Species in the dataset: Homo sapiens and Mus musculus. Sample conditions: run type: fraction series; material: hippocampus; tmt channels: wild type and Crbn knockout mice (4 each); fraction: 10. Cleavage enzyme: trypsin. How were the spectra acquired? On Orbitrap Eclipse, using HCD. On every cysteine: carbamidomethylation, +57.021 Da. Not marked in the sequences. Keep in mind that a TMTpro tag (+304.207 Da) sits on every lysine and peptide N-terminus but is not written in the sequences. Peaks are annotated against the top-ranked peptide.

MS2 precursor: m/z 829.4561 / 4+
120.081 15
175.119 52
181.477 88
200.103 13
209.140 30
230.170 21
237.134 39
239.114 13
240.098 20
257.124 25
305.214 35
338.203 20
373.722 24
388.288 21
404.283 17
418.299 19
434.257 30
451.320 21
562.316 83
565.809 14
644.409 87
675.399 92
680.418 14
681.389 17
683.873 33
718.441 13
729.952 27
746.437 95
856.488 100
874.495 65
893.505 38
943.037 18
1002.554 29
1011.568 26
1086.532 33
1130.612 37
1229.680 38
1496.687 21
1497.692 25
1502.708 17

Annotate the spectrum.
y_1 +R = 175.119, y_6 = 644.409, y_8 +PD = 856.488, y_10^2+ +AK = 680.418, y_11^2+ +V = 729.952, b_1 +E = 434.257, b_2 +Q = 562.316, b_3 +L = 675.399, b_4 +A = 746.437, b_5 +Q = 874.495, b_6 +Q = 1002.554, b_7 +Q = 1130.612, b_8 +V = 1229.680, b_9^2+ +H = 683.873, a_4 = 718.441, AQ internal = 200.103, VH-CO internal = 209.140, VH internal = 237.134, QQ internal = 257.124, tag ion = 305.214

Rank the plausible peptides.
1) EQLAQQQVHVEM(+15.99)DVAKPDLTAALR - almost certain

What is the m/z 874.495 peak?
The ion b_5 gives the peak at m/z 874.495; it corresponds to the first 5 residues (EQLAQ), charge 1+.

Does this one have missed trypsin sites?
No missed cleavages.

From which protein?
Glial fibrillary acidic protein (Gfap, P03995, Mus musculus), residues 210 to 233.